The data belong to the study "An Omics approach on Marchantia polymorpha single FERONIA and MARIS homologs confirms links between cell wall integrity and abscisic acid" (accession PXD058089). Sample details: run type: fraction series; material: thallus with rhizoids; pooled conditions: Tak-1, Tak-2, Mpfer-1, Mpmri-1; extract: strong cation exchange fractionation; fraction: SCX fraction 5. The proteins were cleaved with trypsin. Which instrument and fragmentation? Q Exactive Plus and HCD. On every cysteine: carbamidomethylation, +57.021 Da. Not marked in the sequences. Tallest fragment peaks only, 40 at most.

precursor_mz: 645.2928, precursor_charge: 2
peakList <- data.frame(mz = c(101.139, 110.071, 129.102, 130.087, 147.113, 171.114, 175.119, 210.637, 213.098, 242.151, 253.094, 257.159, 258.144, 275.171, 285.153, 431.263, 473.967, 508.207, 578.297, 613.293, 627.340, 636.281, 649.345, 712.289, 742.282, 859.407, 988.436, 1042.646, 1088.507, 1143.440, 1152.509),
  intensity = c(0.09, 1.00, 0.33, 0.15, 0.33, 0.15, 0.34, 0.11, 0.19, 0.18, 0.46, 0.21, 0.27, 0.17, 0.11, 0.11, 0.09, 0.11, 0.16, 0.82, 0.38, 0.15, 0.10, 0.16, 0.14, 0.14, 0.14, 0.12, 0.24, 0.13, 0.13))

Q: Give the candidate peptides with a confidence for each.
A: HDDSSVAM(+15.99)GVQK
P(correct): 0.99

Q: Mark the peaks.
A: 147.11 = y1, 275.17 = y2, 431.26 = y4, 578.30 = y5, 649.35 = y6, 1152.51 = y11, 253.09 = b2, 712.29 = b7, 508.21 = b10++, 129.10 = y1-H2O, 130.09 = y1-NH3, 257.16 = y2-H2O, 258.14 = y2-NH3, 613.29 = precursor-CH4SO++, 636.28 = precursor-H2O++, 171.11 = internal VA, 285.15 = internal GVQ, 110.07 = immonium H

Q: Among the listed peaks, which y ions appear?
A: y1, y2, y4, y5, y6 and y11.

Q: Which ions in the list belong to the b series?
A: b2, b7 and b10.

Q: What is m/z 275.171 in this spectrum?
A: m/z 275.171 is assigned as y2, that is, the last 2 residues (QK), charge 1+.